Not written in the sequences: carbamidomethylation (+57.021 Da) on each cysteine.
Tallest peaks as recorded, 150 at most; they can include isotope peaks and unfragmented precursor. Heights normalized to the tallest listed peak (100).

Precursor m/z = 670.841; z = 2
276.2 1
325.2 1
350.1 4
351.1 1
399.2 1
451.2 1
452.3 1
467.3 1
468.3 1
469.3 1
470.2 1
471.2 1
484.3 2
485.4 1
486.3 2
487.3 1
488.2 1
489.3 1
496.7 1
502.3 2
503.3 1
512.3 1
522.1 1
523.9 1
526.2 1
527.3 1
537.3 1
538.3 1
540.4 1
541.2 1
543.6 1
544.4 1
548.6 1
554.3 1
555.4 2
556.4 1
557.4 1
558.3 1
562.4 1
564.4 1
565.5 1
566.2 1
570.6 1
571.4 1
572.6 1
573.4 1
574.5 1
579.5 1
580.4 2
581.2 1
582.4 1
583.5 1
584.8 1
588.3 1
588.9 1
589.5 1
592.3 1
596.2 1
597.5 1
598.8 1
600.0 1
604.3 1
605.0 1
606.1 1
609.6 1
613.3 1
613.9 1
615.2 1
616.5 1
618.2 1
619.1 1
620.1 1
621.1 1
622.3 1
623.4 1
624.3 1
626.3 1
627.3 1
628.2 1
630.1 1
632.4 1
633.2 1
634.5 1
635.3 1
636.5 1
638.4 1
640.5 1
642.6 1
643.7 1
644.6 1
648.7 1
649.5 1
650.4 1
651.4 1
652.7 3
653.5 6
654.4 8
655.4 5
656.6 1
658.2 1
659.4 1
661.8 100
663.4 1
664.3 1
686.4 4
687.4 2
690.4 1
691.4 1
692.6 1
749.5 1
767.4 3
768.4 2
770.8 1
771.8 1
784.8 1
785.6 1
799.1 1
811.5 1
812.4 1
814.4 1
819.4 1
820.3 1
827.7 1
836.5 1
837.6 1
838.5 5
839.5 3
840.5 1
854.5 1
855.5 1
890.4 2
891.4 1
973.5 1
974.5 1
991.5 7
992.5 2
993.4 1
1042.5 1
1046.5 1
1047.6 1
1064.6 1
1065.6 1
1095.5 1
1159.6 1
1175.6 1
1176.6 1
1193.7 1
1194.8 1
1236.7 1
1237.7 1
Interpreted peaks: y3 350.1, y3 isotope 351.1, prec-H2O++ 661.8, b9 991.5, b9 isotope 992.5
First choice: IGKLDYEATPAY (90%)
Modified residues: none; Elemental formula: C62H93N13O20; Calculated monoisotopic mass: 1339.6660 Da; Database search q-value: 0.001; Organism: Homo sapiens; Observed mass: 1339.667 Da; Stretches of unproven order: I1-T9, P10-Y12

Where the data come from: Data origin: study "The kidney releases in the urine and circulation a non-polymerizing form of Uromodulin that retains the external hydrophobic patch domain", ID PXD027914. Species sampled: Homo sapiens. Recorded for this sample: method: Orbitrap Fusion Lumos, chymotrypsin digest, CID. The protease used was chymotrypsin. Fragmentation type: CID. Fragment masses are of low resolution, good to about 0.5 m/z.